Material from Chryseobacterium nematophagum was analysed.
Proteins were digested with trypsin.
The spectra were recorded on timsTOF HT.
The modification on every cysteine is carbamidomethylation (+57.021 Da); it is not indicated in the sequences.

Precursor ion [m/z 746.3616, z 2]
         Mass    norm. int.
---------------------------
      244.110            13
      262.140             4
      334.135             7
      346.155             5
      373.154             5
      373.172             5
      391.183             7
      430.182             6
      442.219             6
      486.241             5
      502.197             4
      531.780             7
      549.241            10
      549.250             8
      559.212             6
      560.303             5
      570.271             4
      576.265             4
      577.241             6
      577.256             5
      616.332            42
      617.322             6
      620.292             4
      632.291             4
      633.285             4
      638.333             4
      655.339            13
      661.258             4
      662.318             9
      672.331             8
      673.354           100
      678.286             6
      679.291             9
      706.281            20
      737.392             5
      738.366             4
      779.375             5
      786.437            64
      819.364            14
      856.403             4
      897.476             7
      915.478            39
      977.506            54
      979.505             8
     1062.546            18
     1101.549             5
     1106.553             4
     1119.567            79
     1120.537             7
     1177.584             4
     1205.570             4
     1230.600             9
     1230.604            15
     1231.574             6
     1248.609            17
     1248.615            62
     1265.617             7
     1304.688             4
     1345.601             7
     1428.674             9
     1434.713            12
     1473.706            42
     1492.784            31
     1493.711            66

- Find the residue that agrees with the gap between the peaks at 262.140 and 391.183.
  Gap of 129.043 observed, consistent with residue mass 129.043 for glutamate (E).

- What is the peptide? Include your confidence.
  GWEGFEIGPKEDK [firm, 99%]

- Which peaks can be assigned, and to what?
    244.110 b2
  262.140 y2
  373.154 b3
  373.172 y3-H2O
  391.183 y3
  531.780 y9 2+
  549.250 a5
  577.241 b5
  616.332 y5
  655.339 y6-H2O
  673.354 y6
  678.286 a6
  706.281 b6
  786.437 y7
  819.364 b7
  897.476 y8-H2O
  915.478 y8
  1062.546 y9
  1101.549 b10
  1119.567 y10
  1230.600 b11
  1231.574 y11-NH3
  1248.609 y11
  1345.601 b12
  1434.713 y12

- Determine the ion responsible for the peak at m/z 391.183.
  It is y3 at m/z 391.183: the last 3 residues (EDK), charge 1+.

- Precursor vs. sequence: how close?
  theoretical_mz=746.3594; error=+3.0 ppm.

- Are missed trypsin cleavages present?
  1 left uncut: after K10.